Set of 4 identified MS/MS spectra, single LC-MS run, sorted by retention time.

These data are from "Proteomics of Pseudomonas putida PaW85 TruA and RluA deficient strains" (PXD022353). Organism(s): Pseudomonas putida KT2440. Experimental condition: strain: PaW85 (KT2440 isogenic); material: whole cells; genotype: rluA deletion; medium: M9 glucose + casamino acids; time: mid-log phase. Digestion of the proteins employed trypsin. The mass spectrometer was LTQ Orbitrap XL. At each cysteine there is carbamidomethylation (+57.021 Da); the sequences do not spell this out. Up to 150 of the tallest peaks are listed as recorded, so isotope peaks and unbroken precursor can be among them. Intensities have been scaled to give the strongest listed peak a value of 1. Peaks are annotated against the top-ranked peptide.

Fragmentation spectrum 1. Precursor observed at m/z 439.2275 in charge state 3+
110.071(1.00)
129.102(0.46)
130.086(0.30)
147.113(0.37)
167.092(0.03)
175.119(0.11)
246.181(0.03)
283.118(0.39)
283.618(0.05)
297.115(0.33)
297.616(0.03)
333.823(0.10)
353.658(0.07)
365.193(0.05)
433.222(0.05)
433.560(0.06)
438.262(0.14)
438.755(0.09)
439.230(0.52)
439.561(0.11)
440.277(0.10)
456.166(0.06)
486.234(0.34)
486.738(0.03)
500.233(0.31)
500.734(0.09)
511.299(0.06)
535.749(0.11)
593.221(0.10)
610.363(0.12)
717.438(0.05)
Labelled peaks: y1 +K = 147.113, y2 +V = 246.181, y5 +GHA = 511.299, y6 +V = 610.363, b4 = 456.166, b5 +H = 593.221, b5++ = 297.115, b6++ +L = 353.658, b9++ +VGH = 500.233, b10++ +A = 535.749, y1-H2O = 129.102, y1-NH3 = 130.086, parent-H2O+++ = 433.222, parent+++ = 439.230, int. VGHA = 365.193, immonium H = 110.071, b5++ M+1 = 297.616, parent-H2O+++ M+1 = 433.560, parent+++ M+1 = 439.561, b9++ M+1 = 500.734
Best hit: HSCAHLVGHAVK (99%)

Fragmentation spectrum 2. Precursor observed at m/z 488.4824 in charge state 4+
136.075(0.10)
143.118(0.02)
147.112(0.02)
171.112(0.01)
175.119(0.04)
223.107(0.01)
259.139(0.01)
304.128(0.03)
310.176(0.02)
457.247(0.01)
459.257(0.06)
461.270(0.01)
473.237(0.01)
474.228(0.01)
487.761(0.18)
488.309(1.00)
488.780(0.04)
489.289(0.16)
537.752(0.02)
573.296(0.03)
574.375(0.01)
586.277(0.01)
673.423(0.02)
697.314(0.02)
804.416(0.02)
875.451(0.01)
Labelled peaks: y1 +K = 147.112, y2 +Y = 310.176, y3 +F = 457.247, y4 +E = 586.277, b4 = 474.228, b5 +V = 573.296, b8++ +KDE = 473.237, b9++ +E = 537.752, y5-NH3 = 697.314, immonium Y = 136.075
Best hit: SRTEVKDEEYQEFYK (99%)

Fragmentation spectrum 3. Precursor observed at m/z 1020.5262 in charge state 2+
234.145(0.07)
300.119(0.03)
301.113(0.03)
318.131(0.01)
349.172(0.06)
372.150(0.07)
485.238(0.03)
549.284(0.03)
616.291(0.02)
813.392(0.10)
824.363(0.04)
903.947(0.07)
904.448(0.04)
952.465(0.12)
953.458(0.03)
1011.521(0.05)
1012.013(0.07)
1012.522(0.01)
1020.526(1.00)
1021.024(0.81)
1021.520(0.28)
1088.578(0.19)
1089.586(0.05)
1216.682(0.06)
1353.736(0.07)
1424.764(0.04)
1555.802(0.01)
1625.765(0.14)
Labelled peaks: y2 +SK = 234.145, y3 +D = 349.172, y5 +TV = 549.284, y10 = 1088.578, y11 +K = 1216.682, y12 +H = 1353.736, y13 +A = 1424.764, y14 +M = 1555.802, b3 +DAN = 301.113, b4 +A = 372.150, b5 +L = 485.238, b8 +MAH = 824.363, b9 +K = 952.465, b17++ = 903.947, parent-H2O++ = 1011.521, parent-NH3++ = 1012.013, parent++ = 1020.526, b17++ M+1 = 904.448, parent-NH3++ M+1 = 1012.522, parent++ M+1 = 1021.024, parent++ M+2 = 1021.520, y10 M+1 = 1089.586
Best hit: DANALMAHKPLSIETVDSK (99%)

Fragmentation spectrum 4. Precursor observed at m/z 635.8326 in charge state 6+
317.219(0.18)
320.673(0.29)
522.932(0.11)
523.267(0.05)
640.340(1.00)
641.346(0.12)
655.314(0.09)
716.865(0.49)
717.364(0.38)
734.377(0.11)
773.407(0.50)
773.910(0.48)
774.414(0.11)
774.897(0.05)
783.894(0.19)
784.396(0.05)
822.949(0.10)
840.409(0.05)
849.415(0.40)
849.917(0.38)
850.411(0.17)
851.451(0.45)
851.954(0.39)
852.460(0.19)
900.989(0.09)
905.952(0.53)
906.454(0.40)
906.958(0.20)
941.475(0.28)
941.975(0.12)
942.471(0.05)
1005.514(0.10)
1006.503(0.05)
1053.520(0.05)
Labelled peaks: y3 +GLK = 317.219, y13++ = 716.865, y14++ +L = 773.407, y15++ +V = 822.949, y16++ +G = 851.451, y17++ +V = 900.989, b14++ = 783.894, b14+++ = 522.932, b15++ +M = 849.415, b16++ +L = 905.952, b17++ +A = 941.475, b18++ +Q = 1005.514, b14-H2O++ = 774.897, b15-H2O++ = 840.409, b14+++ M+1 = 523.267, y13++ M+1 = 717.364, y14++ M+1 = 773.910, y14++ M+2 = 774.414, b14++ M+1 = 784.396, b15++ M+1 = 849.917, y16++ M+1 = 851.954, y16++ M+2 = 852.460, b16++ M+1 = 906.454, b16++ M+2 = 906.958, b17++ M+1 = 941.975, b17++ M+2 = 942.471
Best hit: LYRHDIMGSIAHATMLAQVGVLSDAERDTIIDGLK (90%)